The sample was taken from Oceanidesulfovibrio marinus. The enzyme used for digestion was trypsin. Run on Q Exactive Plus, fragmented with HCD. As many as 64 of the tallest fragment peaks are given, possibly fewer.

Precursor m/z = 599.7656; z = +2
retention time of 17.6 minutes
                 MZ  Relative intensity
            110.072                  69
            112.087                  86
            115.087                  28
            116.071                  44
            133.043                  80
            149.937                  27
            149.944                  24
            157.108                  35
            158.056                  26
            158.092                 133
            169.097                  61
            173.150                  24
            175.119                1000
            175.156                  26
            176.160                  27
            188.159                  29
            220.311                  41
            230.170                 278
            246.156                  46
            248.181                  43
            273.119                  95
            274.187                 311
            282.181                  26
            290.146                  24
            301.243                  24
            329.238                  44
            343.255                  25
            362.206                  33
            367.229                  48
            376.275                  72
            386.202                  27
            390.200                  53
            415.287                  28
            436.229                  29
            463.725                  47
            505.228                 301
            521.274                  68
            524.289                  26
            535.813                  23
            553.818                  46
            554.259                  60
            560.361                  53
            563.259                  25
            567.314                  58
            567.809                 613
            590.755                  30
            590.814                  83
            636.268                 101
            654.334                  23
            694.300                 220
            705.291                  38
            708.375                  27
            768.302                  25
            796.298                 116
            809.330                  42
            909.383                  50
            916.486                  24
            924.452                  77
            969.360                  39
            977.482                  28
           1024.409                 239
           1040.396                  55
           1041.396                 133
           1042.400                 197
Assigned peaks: y1 (175.119); y2 (290.146); y4 (563.259); y5 (694.300); y6 (809.330); b1 (390.200); b2 (505.228); b3 (636.268); b4 (796.298); b5 (909.383); b6 (1024.409); y1-H2O (157.108); y1-NH3 (158.092); y2-NH3 (273.119); y3-NH3 (386.202); a1 (362.206); a4 (768.302); prec-H2O++ (590.755); imm R-NH3 (112.087); imm C(cam) (133.043); tag ion (230.170)
Putative peptide: (+229.16)-C(+57.02)DMC(+57.02)LDR
ID confidence: firm
Error: +1.9 ppm | Share of listed intensity explained: 51% | Cleavages seen: 6 of 6 | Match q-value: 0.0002 | Measured neutral mass: 1197.517 Da